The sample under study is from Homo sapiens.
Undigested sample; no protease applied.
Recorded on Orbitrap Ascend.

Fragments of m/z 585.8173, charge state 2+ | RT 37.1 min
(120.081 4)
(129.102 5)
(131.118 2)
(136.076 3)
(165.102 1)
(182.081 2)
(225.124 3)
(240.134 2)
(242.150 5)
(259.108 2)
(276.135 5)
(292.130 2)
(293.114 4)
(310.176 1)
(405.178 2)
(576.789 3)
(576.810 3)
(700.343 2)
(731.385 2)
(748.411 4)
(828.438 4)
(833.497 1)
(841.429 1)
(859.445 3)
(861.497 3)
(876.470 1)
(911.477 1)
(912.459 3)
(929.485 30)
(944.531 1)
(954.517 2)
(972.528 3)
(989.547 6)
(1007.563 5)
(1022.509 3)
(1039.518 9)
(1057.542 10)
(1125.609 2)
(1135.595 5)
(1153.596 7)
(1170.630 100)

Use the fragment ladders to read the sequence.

With a charge of 2+, the precursor at m/z 585.8173 amounts to 1169.620 Da as a neutral molecule.

Reading from the C-terminal end, the y series starts at water plus a proton (19.018):
y1 182.081: +163.063 = Y
y 700.343: +518.262 = residues not identified by this step
y 828.438: +128.095 = K
y 929.485: +101.047 = T
y 1057.542: +128.057 = Q
The last y ion falls 113.09 short of MH+, which corresponds to L/I

b ladder from the N-terminus, baseline proton = 1.007:
b2 242.150: +241.143 = possibly L/I + Q (order not shown)
b 861.497: +619.347 = residues not identified by this step
b 989.547: +128.050 = Q
MH+ less water exceeds the last b ion by 163.07, corresponding to Y

Given the precursor mass, the b ion at 861.497 and the y ion at 700.343 break bonds that are 390.21 apart: residues not identified by this step

Sequence with mass gaps: LQTK{390.21}QY. L is written for L/I.

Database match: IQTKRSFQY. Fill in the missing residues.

RSF accounts for the 390.21 gap (calc. 390.202).
The whole peptide comes to 1169.619 Da, against 1169.620 measured.

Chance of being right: 0.99
Labelled peaks:
immonium F 120.081
immonium Y 136.076
y1 182.081
b2-17 225.124
b2 242.150
y2-18 292.130
y2-17 293.114
parent-18(2+) 576.810
y5 700.343
y6 828.438
a7 833.497
b7 861.497
y7-18 911.477
y7-17 912.459
y7 929.485
b8-17 972.528
b8 989.547
y8 1057.542
parent 1170.630